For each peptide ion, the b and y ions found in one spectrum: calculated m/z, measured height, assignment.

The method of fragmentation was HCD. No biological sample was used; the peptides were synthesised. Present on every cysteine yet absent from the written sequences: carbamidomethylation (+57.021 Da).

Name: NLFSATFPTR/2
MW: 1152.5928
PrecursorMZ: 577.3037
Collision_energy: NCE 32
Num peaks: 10
175.119 5 y1
228.134 54 b2
373.219 22 y3
375.203 35 b3
462.235 2 b4
520.288 17 y4
621.336 28 y5
692.373 28 y6
779.405 86 y7
926.473 100 y8

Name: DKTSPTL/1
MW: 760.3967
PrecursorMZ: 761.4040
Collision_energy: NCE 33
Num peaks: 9
233.150 15 y2
244.129 16 b2
330.202 100 y3
345.177 36 b3
417.234 29 y4
432.209 52 b4
518.282 9 y5
630.309 13 b6
646.377 9 y6

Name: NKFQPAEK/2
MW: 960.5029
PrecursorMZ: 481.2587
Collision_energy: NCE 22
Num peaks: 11
147.113 11 y1
243.145 27 b2
276.155 2 y2
390.214 13 b3
424.237 16 y7++
444.245 29 y4
518.272 9 b4
572.304 15 y5
686.362 3 b6
719.372 100 y6
815.405 9 b7

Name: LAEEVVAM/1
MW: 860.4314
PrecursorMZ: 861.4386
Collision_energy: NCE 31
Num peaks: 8
150.058 6 y1
185.128 35 b2
221.095 9 y2
314.171 39 b3
443.214 100 b4
542.282 83 b5
641.350 19 b6
712.388 3 b7